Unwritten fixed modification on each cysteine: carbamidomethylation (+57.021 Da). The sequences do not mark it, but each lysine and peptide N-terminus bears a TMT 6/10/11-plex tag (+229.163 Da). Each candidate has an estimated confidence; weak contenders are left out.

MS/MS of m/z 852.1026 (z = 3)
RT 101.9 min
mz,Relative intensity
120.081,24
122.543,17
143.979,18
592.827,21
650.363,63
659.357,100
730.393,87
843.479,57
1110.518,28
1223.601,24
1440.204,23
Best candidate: SVNEALNNLFISEEDYQALR 90%
Monoisotopic mass: 2553.2914 Da; Mass error: -2.1 ppm; Matched intensity: 83%; Bonds covered: 6 of 19; Protein: Clathrin heavy chain (cltca, A0A286YAZ4); Residues: 1466-1485; Protein's organism: Danio rerio; Observed mass: 2553.286 Da
Labelled peaks: b4 = 659.357 | b5 = 730.393 | y5 = 650.363 | b6 = 843.479 | y9 = 1110.518 | immonium F = 120.081 | y10 = 1223.601

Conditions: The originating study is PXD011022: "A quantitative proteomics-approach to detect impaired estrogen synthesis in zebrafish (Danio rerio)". The sample was obtained from Danio rerio. The sample: material: testis; time: 21 days exposure. The digesting enzyme was trypsin. Instrument = Q Exactive.